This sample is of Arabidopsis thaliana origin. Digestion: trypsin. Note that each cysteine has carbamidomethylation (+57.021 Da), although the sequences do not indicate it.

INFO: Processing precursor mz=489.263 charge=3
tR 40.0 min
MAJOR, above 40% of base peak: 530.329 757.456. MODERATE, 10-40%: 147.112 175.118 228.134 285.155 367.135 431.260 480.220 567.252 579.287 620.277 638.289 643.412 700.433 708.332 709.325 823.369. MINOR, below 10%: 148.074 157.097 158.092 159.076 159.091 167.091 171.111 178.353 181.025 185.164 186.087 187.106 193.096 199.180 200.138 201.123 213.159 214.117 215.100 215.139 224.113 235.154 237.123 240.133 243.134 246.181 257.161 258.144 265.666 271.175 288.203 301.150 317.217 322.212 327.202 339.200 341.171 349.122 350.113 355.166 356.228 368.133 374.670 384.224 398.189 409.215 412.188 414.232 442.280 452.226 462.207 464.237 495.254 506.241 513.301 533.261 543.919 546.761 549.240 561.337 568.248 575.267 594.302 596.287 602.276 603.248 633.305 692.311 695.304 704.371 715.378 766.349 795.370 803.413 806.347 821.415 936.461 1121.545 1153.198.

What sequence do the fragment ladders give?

The precursor ion (m/z 489.263, charge 3+) has a neutral mass of 1464.767 Da.

y series, reading in from the C-terminus, initial value water plus a proton (19.018):
y1 147.112: +128.094 = K
y2 246.181: +99.069 = V
y3 317.217: +71.036 = A
y4 431.260: +114.043 = N
y5 530.329: +99.069 = V
y6 643.412: +113.083 = L/I
y7 700.433: +57.021 = G
y8 757.456: +57.023 = G
Beyond the last y ion, up to the whole peptide (MH+): 708.32 = a gap, not read here

b ladder as read from the N-terminus, with a proton (1.007) as the base:
b(n) 367.135: +366.128 = a gap, not read here
b(n) 480.220: +113.085 = L/I
b(n) 567.252: +87.032 = S
b(n) 638.289: +71.037 = A
b(n) 709.325: +71.036 = A
b(n) 766.349: +57.024 = G
b(n) 823.369: +57.020 = G
b(n) 936.461: +113.092 = L/I

Sequence with mass gaps: [gap 366.128]LSAAGGLVNAVK. I and L are not distinguished.

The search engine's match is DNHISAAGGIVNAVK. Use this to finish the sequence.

DNH weighs 366.129, for the gap of 366.128.
Calculated mass 1464.768 Da; observed 1464.767 Da.

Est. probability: 0.99
Fragment annotation: y1 = 147.112; internal NA-CO = 158.092; internal SA = 159.076; internal GI = 171.111; internal IV-CO = 185.164; internal NA = 186.087; internal IS = 201.123; internal IV = 213.159; internal VN = 214.117; internal GGI = 228.134; y2 = 246.181; y5(2+) = 265.666; internal VNA = 285.155; y3 = 317.217; y6(2+) = 322.212; internal IVN = 327.202; b3-H2O = 349.122; b3-NH3 = 350.113; b7(2+) = 355.166; b3 = 367.135; b8-H2O(2+) = 374.670; internal GIVN = 384.224; b9(2+) = 412.188; y4-NH3 = 414.232; y4 = 431.260; a4 = 452.226; b4-H2O = 462.207; b4 = 480.220; y5-NH3 = 513.301; y5 = 530.329; b5-H2O = 549.240; b5 = 567.252; b6-H2O = 620.277; b6 = 638.289; y6 = 643.412; y7 = 700.433; b7 = 709.325; y8 = 757.456; b8 = 766.349; a9 = 795.370; b9-NH3 = 806.347; b9 = 823.369; b10 = 936.461